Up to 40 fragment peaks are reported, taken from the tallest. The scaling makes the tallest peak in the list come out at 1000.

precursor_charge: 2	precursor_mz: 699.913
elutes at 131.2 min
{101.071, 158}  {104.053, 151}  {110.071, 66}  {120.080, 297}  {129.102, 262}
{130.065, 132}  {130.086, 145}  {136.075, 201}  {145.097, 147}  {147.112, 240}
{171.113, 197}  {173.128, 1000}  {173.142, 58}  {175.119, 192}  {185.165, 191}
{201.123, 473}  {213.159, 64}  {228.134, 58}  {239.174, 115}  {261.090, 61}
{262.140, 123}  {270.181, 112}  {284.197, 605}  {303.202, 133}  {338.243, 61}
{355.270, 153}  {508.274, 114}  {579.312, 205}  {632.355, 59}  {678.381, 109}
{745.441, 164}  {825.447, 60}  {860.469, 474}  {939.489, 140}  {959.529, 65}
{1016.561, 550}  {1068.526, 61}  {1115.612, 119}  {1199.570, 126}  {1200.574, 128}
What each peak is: 147.112 y1; 303.202 y3; 632.355 y6; 745.441 y7; 860.469 y8; 959.529 y9; 1016.561 y10; 1115.612 y11; 171.113 b2; 284.197 b3; 129.102 y1-H2O; 130.086 y1-NH3; 270.181 internal-GLV
Interpretation: LGLVGVN(deam)LTLDGVK
How sure: high
Close rivals: none close
Modified residues: deamidation on N7 | Protein match: ATP-citrate synthase (ACLY, P53396) | Position in protein: 69-82

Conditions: Organism: Homo sapiens. Recorded for this sample: strain: primary erythroid progenitor (CFU-E) cells; material: whole cell lysate; clinical group: healthy donor; treatment: unstimulated, growth factor deprived; method: label-free LC-MS/MS, Q Exactive. Peptides were produced with trypsin as the protease. Peptide fragmentation: HCD.